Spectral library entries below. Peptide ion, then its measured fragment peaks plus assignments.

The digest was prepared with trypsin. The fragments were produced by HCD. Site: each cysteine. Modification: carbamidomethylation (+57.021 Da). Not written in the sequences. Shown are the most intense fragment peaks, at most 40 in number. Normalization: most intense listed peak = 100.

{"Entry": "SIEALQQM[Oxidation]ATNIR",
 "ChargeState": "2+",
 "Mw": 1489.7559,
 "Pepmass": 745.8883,
 "Mz": [129.102,136.076,173.128,175.119,185.092,201.088,201.123,228.134,242.149,288.202,314.171,330.165,383.193,401.202,402.251,480.242,480.737,489.243,496.277,503.293,514.286,574.331,615.310,657.367,721.365,785.427,832.398,849.424,875.433,896.458,913.484,960.458,977.481,1026.565,1050.500,1090.567,1097.603,1161.604,1226.649,1290.647],
 "abundance": [13,10,100,31,9,22,71,10,10,15,8,46,20,55,17,11,9,8,13,24,10,30,14,15,33,34,10,56,11,9,47,15,67,22,8,29,16,20,12,15],
 "annotation": ["","","a2","y1","","internal-EA","b2","internal-NI","internal-LQ","y2","internal-IEA","b3","b4-H2O","b4","","y8-H2O++","","y8++","b5-H2O","y4","b5","y5","","y6-CH4SO","y6","y7-CH4SO","y7-NH3","y7","","","y8-CH4SO","y8-NH3","y8","y9-CH4SO","","y9","y10-CH4SO","y10","y11-CH4SO","y11"]}
ID confidence: confident

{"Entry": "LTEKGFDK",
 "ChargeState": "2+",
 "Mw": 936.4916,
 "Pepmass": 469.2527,
 "Mz": [125.107,129.102,130.086,136.076,142.123,147.113,152.107,169.134,187.144,197.129,203.103,215.139,231.097,240.134,262.141,326.170,353.181,403.705,409.206,412.711,417.703,448.220,460.248,466.230,559.254,563.284,576.313,577.259,594.325,678.308,688.302,705.357,706.351,723.368,791.398,806.406,807.394,809.406,824.416,834.397],
 "abundance": [7,76,34,7,22,46,10,10,56,23,7,33,6,17,14,9,15,8,8,71,21,16,33,55,7,7,7,11,47,14,6,28,6,87,18,15,7,7,100,25],
 "annotation": ["","y1-H2O","y1-NH3","","","y1","","","a2","b2-H2O","internal-TE-CO","b2","internal-TE","","y2","b3-H2O","y6-H2O++","y7-H2O++","y3","y7++","","y4-H2O","precursor-H2O++","y4","","","y5-H2O","","y5","","","y6-H2O","","y6","b7","y7-H2O","y7-NH3","","y7",""]}
ID confidence: confident

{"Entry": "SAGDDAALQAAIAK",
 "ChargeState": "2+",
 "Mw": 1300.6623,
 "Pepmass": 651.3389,
 "Mz": [120.081,129.102,130.086,131.081,136.075,147.112,159.076,175.119,185.128,185.164,201.123,213.160,216.098,218.149,232.111,242.149,244.092,288.083,331.124,331.233,384.221,402.269,428.140,473.308,499.178,537.279,587.311,601.366,611.320,707.380,714.452,785.489,828.480,856.522,971.557,989.469,1041.596,1086.580,1088.557,1143.595],
 "abundance": [40,66,25,100,42,52,90,29,19,32,26,30,31,44,25,19,17,22,26,21,19,19,21,30,17,29,35,38,25,32,77,86,29,42,41,20,24,21,24,67],
 "annotation": ["","y1-H2O","y1-NH3","a2","","y1","b2","","internal-AL","","y2-NH3","","b3","y2","","internal-LQ","internal-AGD","internal-GDD","b4","y3","internal-AALQ","y4","b5-H2O","y5","b6-H2O","","","y6","","","y7","y8","","y9","y10","","","y11","","y12"]}
ID confidence: confident